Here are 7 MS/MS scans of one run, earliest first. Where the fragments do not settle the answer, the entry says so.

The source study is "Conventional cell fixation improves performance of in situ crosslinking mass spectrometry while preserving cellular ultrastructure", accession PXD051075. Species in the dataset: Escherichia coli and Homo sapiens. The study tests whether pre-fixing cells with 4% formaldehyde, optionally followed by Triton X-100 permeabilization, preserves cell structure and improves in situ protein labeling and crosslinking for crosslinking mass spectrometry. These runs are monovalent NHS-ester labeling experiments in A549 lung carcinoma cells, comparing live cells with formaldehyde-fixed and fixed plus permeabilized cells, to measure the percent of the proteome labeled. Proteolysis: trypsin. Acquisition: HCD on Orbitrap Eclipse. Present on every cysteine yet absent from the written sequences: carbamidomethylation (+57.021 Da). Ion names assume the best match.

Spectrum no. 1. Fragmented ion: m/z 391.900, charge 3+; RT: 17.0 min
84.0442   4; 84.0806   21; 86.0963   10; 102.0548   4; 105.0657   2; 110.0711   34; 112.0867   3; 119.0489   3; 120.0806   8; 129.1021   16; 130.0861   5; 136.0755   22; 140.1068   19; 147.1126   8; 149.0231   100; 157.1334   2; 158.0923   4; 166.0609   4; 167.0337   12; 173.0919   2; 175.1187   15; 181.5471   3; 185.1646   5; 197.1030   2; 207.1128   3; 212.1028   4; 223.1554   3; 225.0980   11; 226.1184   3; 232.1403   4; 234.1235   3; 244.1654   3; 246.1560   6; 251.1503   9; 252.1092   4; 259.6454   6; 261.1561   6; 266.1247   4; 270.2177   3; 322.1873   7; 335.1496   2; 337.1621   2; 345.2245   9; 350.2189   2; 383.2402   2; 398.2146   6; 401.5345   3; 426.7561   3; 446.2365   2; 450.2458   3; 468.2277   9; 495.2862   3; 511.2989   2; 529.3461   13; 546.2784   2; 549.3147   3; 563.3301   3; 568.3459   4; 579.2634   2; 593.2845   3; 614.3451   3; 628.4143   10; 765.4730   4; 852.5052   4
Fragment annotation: imm(L/I) = 86.0963, imm(H) = 110.0711, imm(R-NH3) = 112.0867, a_1 = 157.1334, y_1-NH3 = 158.0923, y_1 = 175.1187, y_2 = 232.1403, b_2 = 322.1873, y_3 = 345.2245, y_6 2+ = 383.2402, y_7 2+ = 426.7561, y_8 2+ = 495.2862, y_4 = 529.3461, b_4 = 546.2784, y_5 = 628.4143, y_6 = 765.4730, y_7 = 852.5052
Candidate: K[Propionyl]HSHVK[Propionyl]IGR
Confidence in the match: 85%
Next best: another sequence or form 15%
Molecular formula: C52H88N18O13
Explained intensity: 26%
Protein: ATP-binding cassette sub-family F member 2 (ABCF2, Q9UG63)
Organism: Homo sapiens

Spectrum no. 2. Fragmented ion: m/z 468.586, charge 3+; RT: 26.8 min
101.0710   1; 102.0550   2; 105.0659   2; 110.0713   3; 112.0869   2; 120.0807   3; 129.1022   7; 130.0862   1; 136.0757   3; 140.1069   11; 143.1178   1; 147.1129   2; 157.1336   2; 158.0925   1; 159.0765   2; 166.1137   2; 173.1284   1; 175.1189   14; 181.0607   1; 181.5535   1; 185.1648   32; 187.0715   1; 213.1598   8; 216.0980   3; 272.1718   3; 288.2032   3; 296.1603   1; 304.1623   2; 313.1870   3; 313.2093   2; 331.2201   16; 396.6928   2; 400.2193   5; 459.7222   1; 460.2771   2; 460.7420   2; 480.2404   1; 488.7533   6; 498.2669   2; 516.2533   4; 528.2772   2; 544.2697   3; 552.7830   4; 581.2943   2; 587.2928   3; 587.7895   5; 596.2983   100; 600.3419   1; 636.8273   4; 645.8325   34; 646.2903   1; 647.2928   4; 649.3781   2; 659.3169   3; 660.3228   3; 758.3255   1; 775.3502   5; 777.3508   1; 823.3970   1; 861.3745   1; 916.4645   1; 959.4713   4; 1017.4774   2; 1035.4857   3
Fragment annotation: imm(Q) = 101.0710, imm(R-NH3) = 112.0869, y_1-NH3 = 158.0925, y_2 2+ = 166.1137, y_1 = 175.1189, a_2 = 185.1648, b_2 = 213.1598, internal SQ = 216.0980, internal QK[Propionyl] = 313.1870, y_2-H2O = 313.2093, y_2 = 331.2201, y_6 2+ = 396.6928, internal SQK[Propionyl] = 400.2193, y_7-NH3 2+ = 480.2404, y_7 2+ = 488.7533, y_4-NH3 = 516.2533, internal SQK[Propionyl]Q = 528.2772, y_8-NH3 2+ = 544.2697, y_8 2+ = 552.7830, y_9-H2O 2+ = 587.2928, y_9-NH3 2+ = 587.7895, y_9 2+ = 596.2983, y_10-H2O 2+ = 636.8273, y_10 2+ = 645.8325, y_5-NH3 = 647.2928, y_6-NH3 = 775.3502, y_7-NH3 = 959.4713
Candidate: IVSQK[Propionyl]QMSDRR
Confidence in the match: 90%
Molecular formula: C57H102N20O19S
Explained intensity: 77%
Protein: Ras-related protein Rab-11A (RAB11A, P62491)
Organism: Homo sapiens

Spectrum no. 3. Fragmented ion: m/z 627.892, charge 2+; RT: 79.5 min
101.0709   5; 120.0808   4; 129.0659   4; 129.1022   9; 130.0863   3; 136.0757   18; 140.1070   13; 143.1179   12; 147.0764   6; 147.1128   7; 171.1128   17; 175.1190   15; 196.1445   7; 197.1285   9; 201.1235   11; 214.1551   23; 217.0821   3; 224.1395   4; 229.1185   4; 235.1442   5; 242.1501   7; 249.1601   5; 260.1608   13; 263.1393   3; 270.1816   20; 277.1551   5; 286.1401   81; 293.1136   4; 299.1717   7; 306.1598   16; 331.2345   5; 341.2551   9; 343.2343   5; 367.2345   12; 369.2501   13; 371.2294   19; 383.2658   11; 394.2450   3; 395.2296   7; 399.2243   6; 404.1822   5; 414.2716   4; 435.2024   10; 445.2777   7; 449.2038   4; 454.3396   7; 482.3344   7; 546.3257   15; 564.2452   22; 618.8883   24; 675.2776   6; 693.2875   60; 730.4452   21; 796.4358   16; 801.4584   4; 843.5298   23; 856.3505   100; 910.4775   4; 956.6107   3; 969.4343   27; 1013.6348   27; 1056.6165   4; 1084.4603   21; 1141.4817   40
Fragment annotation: a_1 = 101.0709, y_1-H2O = 129.1022, y_1-NH3 = 130.0863, y_1 = 147.1128, a_2 = 214.1551, b_2-H2O = 224.1395, b_2 = 242.1501, b_3 = 299.1717, y_2 = 331.2345, b_4-H2O = 394.2450, b_4-NH3 = 395.2296, y_3 = 445.2777, y_4 = 546.3257, precursor-H2O 2+ = 618.8883, y_5 = 730.4452, y_6 = 843.5298, y_7 = 956.6107, y_8 = 1013.6348
Candidate: QIGIIK[Propionyl]TNK[Propionyl]K
Confidence in the match: 90%
Molecular formula: C57H103N15O16
Explained intensity: 23%

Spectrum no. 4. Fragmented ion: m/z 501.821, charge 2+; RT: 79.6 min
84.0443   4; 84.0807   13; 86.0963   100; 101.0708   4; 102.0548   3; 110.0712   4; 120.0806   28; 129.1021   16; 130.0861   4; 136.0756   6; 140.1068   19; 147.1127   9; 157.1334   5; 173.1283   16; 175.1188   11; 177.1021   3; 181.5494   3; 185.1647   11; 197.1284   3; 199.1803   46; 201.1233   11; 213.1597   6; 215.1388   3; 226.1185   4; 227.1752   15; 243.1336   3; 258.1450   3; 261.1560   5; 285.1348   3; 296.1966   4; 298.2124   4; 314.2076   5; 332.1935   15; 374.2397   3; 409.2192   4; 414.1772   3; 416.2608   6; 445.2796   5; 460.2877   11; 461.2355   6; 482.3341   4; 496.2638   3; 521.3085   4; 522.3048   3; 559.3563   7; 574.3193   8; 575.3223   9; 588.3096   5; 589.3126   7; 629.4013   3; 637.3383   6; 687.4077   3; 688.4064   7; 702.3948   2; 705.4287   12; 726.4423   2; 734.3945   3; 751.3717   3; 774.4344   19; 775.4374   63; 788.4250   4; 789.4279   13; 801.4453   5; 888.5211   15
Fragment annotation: imm(K-NH3) = 84.0807, imm(L/I) = 86.0963, imm(F) = 120.0806, y_1-H2O = 129.1021, y_1-NH3 = 130.0861, y_1 = 147.1127, y_2 = 261.1560, b_2 = 298.2124, y_3 = 374.2397, y_6 2+ = 445.2796, b_3 = 482.3341, y_4 = 521.3085, b_4 = 629.4013, y_5-NH3 = 688.4064, y_5 = 705.4287
Candidate: LK[Propionyl]K[Propionyl]FLNK
Confidence in the match: 75%
Next best: another sequence or form 25%

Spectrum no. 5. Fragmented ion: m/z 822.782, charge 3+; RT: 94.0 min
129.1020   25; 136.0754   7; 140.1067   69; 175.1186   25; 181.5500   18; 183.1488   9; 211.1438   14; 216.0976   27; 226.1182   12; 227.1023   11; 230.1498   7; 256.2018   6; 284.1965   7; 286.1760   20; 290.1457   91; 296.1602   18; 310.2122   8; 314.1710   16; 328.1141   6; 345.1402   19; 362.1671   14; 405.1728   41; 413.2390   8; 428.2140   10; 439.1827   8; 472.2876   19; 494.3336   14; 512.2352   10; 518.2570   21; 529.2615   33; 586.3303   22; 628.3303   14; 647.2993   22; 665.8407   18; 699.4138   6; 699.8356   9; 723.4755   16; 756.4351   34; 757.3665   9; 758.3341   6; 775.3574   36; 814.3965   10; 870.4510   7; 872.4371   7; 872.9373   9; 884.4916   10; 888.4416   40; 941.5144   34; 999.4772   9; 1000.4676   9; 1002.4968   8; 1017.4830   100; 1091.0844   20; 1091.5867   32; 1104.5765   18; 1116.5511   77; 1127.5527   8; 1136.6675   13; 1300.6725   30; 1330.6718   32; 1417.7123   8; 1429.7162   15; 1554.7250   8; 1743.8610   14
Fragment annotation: imm(Y) = 136.0754, y_1 = 175.1186, b_2 = 286.1760, internal PIV = 310.2122, y_4 = 472.2876, internal K[Propionyl]PIV = 494.3336, y_5 = 586.3303, y_12 2+ = 665.8407, y_6 = 699.4138, b_6 = 723.4755, y_7 = 756.4351, y_16 2+ = 872.4371, y_16 2+ isotope = 872.9373, y_8 = 884.4916, y_9 = 941.5144, y_20 2+ = 1091.0844, y_20 2+ isotope = 1091.5867, y_10 = 1104.5765, b_10 = 1136.6675, y_12 = 1330.6718, y_13 = 1417.7123, y_16 = 1743.8610
Candidate: TK[Propionyl]PIVKPQTSPEYGQGINPISR
Confidence in the match: 80%
Next best: TKPIVK[Propionyl]PQTSPEYGQGINPISR 5%; another sequence or form 15%
Protein: Double-stranded RNA-binding protein Staufen homolog 1 (STAU1, O95793)
Organism: Homo sapiens

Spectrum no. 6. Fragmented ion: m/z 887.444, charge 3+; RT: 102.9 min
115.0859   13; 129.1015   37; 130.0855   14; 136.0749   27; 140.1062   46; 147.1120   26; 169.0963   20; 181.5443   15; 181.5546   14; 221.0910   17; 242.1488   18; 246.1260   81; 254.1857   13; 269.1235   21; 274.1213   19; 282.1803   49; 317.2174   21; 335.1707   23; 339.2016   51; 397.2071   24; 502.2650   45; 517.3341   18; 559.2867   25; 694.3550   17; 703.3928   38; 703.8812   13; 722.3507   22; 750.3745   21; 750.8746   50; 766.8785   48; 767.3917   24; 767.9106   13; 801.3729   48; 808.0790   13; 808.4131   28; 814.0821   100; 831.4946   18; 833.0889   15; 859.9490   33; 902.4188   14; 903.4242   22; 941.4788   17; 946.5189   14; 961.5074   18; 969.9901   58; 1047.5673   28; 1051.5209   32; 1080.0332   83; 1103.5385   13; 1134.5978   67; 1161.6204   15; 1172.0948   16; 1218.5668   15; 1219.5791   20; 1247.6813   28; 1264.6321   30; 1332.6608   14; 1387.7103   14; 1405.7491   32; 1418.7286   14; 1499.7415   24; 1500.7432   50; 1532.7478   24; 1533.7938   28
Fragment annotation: y_1-H2O = 129.1015, y_1-NH3 = 130.0855, imm(Y) = 136.0749, y_1 = 147.1120, b_2 = 221.0910, y_3 = 317.2174, internal GPK[Propionyl] = 339.2016, b_4 = 502.2650, y_5 = 517.3341, b_5 = 559.2867, a_6 = 694.3550, y_7 = 703.3928, b_6 = 722.3507, y_24 3+ = 814.0821, y_8 = 831.4946, y_25 3+ = 833.0889, y_18 2+ = 859.9490, y_19 2+ = 941.4788, y_9 = 946.5189, y_20 2+ = 969.9901, y_10 = 1047.5673, y_21 2+ = 1051.5209, y_22 2+ = 1080.0332, y_11 = 1134.5978, y_23 2+ = 1172.0948, y_12 = 1247.6813, y_14 = 1405.7491
Candidate: YGPK[Propionyl]GYGYGQGAGTLSTDKGESLGIK
Confidence in the match: 90%
Molecular formula: C118H182N30O40
Explained intensity: 49%
Protein: Cysteine and glycine-rich protein 1 (CSRP1, P21291)
Organism: Homo sapiens

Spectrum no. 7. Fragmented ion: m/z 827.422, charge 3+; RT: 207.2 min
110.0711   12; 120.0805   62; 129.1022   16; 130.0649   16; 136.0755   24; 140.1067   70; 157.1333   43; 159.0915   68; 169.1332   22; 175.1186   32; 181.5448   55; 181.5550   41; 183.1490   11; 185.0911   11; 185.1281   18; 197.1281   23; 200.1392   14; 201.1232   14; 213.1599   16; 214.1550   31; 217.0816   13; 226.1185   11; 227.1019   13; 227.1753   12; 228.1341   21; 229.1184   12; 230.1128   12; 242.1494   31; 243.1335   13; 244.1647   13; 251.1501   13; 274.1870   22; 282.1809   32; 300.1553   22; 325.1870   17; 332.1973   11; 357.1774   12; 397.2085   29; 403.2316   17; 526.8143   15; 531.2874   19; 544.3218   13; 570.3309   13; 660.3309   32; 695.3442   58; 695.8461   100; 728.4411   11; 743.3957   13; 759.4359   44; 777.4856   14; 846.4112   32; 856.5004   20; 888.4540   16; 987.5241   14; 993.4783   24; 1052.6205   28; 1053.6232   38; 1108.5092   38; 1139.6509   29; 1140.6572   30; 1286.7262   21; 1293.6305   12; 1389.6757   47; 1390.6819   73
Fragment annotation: imm(F) = 120.0805, a_2 = 157.1333, imm(W) = 159.0915, y_1 = 175.1186, b_2 = 185.1281, y_2 = 274.1870, b_3 = 300.1553, internal QEV = 357.1774, internal PK[Propionyl]D = 397.2085, y_3 = 403.2316, y_4 = 531.2874, y_5 = 660.3309, y_10 2+ = 695.3442, y_10 2+ isotope = 695.8461, b_7 = 743.3957, y_6 = 846.4112, y_7 = 993.4783, y_8 = 1108.5092, y_10 = 1389.6757, y_10 isotope = 1390.6819
Candidate: AIDTTQLFSLPK[Propionyl]DFWEQEVR as its M+1 isotope
Confidence in the match: 90%
Molecular formula: C114H171N27O35
Explained intensity: 45%
Protein: Phosphoenolpyruvate carboxykinase [GTP], mitochondrial (PCK2, Q16822)
Organism: Homo sapiens